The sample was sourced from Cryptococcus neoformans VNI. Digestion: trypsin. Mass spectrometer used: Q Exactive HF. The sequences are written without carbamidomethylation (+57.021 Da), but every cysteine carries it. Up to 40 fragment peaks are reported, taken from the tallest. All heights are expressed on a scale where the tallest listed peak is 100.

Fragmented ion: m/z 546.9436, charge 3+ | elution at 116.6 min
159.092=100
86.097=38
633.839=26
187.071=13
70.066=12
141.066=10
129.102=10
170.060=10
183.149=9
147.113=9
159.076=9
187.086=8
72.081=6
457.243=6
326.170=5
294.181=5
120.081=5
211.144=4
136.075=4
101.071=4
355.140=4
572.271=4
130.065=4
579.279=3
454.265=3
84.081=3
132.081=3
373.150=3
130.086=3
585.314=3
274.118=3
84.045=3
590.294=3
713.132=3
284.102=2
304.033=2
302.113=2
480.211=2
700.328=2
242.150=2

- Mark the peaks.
  immonium W = 159.09, immonium L/I = 86.10, y10++ = 633.84, b2 = 187.07, immonium P = 70.07, y1-H2O = 129.10, internal PL-CO = 183.15, y1 = 147.11, a2 = 159.08, y3 = 457.24, internal PLD = 326.17, y2 = 294.18, immonium F = 120.08, internal PL = 211.14, immonium Y = 136.08, immonium Q = 101.07, b3-H2O = 355.14, y4 = 572.27, internal PLDK = 454.27, immonium K-NH3 = 84.08, b3 = 373.15, y1-NH3 = 130.09, y9++ = 585.31, internal DW-CO = 274.12, immonium Q-NH3 = 84.05, internal DW = 302.11, y5 = 700.33, internal LQ = 242.15

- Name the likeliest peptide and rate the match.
  1. ADWPLDKLQDYFK	99%

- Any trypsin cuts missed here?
  Missed cleavage count: 1; located after K7.